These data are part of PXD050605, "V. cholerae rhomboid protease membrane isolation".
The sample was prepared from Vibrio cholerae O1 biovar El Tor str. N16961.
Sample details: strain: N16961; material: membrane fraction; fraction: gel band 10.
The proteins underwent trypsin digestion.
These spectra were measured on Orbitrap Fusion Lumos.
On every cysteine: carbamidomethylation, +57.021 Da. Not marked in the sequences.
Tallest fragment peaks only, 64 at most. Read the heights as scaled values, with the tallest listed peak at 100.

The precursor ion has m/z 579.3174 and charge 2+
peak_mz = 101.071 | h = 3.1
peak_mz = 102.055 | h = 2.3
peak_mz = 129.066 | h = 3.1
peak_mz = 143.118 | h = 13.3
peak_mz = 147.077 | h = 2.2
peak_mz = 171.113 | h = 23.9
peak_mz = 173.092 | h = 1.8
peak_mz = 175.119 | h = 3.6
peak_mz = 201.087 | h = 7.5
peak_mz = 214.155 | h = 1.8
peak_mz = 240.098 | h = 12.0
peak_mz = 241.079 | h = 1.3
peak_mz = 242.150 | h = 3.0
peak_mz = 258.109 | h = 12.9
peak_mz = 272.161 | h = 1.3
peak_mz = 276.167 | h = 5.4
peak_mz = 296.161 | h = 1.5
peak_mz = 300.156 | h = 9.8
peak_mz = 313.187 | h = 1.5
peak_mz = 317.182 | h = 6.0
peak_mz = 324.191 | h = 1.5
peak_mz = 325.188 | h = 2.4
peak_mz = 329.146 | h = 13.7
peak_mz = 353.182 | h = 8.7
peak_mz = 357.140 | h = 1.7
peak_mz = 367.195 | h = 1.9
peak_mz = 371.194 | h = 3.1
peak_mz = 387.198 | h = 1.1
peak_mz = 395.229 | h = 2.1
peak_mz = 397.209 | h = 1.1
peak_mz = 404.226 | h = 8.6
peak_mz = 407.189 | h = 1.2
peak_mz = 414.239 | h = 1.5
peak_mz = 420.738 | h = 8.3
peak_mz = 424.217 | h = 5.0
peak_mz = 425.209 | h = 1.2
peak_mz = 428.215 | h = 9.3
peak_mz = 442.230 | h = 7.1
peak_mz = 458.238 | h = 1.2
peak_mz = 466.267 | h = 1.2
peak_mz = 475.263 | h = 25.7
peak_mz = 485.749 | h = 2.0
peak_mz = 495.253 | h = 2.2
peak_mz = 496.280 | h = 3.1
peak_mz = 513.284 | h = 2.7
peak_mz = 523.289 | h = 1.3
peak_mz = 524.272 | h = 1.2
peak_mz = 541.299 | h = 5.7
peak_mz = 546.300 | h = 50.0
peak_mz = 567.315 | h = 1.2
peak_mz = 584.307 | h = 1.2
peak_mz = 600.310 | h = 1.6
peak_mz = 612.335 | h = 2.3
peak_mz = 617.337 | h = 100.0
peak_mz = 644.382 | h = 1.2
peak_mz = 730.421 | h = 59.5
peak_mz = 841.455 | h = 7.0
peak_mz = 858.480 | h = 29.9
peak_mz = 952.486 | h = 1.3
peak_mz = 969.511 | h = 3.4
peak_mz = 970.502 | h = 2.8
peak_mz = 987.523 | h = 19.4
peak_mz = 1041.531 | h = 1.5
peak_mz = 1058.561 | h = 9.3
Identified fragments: 175.119 is y1; 276.167 is y2; 404.226 is y3; 475.263 is y4; 546.300 is y5; 617.337 is y6; 730.421 is y7; 858.480 is y8; 987.523 is y9; 1058.561 is y10; 171.113 is b2; 300.156 is b3; 428.215 is b4; 541.299 is b5; 612.335 is b6; 387.198 is y3-NH3; 458.238 is y4-NH3; 600.310 is y6-NH3; 841.455 is y8-NH3; 420.738 is y8-H2O++; 969.511 is y9-H2O; 970.502 is y9-NH3; 485.749 is y9-NH3++; 1041.531 is y10-NH3; 523.289 is b5-H2O; 524.272 is b5-NH3; 143.118 is a2; 272.161 is a3; 173.092 is int(AE-CO); 201.087 is int(AE); 214.155 is int(QL-CO); 240.098 is int(EQ-H2O); 242.150 is int(QL); 258.109 is int(EQ); 313.187 is int(QLA); 329.146 is int(AEQ); 353.182 is int(EQL-H2O); 371.194 is int(EQL); 442.230 is int(AEQL); 101.071 is Imm-Q; 102.055 is Imm-E
Call: VAEQLAAAQTR 99%
Formula: C48H84N16O17
Mass error: +0.2 ppm
Species: Vibrio cholerae
Neutral mass: 1156.620 Da
Residues whose order the peaks leave open: none